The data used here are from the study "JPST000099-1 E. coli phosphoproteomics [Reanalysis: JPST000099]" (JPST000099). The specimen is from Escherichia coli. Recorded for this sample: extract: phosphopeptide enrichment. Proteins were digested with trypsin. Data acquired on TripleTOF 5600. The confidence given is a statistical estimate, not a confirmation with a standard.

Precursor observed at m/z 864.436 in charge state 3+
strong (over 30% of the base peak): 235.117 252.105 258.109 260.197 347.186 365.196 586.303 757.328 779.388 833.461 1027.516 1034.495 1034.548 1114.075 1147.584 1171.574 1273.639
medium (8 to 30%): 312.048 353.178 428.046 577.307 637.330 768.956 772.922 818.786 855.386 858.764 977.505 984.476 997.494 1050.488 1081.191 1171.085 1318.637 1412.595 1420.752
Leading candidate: HNLPHNSLNFVFHGGSGSTAQEIK
ID confidence: fairly confident, 90%
Modified residues: none
Chemical formula: C114H171N35O35
Backbone bonds with an ion: 8 of 23
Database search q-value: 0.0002
Source protein: Fructose-bisphosphate aldolase class 2 (fbaA, P0AB72)
Residues: 253-276
Organism: Escherichia coli
Measured neutral mass: 2590.286 Da
What each peak is: 252.11 (b(2)), 1171.57 (y(12)), 347.19 (b(3)-H2O), 365.20 (b(3)), 1027.52 (b(9)), 260.20 (y(2)), 1034.50 (y(11)), 1273.64 (b(11)), 235.12 (int PH), 258.11 (int QE), 779.39 (b(13)++), 1318.64 (y(13)), 637.33 (b(11)++), 858.76 (precursor-NH3+++), 977.51 (y(10))